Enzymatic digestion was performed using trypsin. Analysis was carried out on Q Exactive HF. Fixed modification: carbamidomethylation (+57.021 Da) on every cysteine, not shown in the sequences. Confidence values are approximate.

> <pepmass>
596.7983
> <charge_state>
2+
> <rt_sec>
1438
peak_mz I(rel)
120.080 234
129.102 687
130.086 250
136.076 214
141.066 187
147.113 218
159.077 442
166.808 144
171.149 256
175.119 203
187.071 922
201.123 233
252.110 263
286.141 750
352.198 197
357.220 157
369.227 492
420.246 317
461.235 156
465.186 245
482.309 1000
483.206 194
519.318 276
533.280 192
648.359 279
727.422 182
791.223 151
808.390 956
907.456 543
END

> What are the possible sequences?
{"GEVVCEVTTAK": "secure"}

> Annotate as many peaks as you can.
[(808.390, "y7"), (187.071, "b2"), (286.141, "b3"), (129.102, "y1-H2O"), (907.456, "y8"), (159.077, "a2"), (420.246, "y4"), (648.359, "y6"), (519.318, "y5"), (130.086, "y1-NH3"), (201.123, "y2-NH3"), (147.113, "y1")]

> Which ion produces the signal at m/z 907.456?
That peak, m/z 907.456, is y8: the last 8 residues (VCEVTTAK), charge 1+.

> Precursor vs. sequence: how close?
The expected m/z is 596.7975, making the error +1.3 ppm.